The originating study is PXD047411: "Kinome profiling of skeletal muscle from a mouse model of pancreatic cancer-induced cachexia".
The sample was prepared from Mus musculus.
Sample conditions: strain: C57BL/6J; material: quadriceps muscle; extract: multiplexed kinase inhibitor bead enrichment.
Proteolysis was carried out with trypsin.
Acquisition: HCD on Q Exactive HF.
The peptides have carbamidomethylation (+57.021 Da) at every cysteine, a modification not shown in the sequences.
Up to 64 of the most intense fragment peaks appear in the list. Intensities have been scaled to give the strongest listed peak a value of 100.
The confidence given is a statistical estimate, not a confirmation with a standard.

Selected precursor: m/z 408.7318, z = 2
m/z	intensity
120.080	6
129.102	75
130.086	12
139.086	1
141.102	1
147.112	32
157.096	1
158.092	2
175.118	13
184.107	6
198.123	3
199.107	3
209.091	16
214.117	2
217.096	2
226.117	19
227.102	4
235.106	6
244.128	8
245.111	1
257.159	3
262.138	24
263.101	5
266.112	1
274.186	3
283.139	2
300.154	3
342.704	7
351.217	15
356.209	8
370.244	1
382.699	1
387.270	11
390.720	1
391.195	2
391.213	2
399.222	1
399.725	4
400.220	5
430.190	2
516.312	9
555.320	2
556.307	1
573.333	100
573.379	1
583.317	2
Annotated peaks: 158.092: y1-17 | 175.118: y1 | 226.117: b2-18 | 227.102: b2-17 | 244.128: b2 | 257.159: y2-17 | 274.186: y2 | 283.139: b3-18 | 300.154: int GEI | 342.704: y6-17(2+) | 351.217: y6(2+) | 370.244: y3-17 | 387.270: y3 | 399.222: int GEIV | 399.725: p-18(2+) | 400.220: p-17(2+) | 430.190: b4 | 516.312: y4 | 555.320: y5-18 | 556.307: y5-17 | 573.333: y5
Peptide candidates:
1. DKGEIVR | 98%
Formula: C34H61N11O12
Error: -1.3 ppm
Explained intensity: 50%
Bonds covered: 6 of 6
Protein match: Titin (Ttn, A2ASS6)
Species: Mus musculus
Precursor neutral mass: 815.449 Da
Order not shown by the fragments: none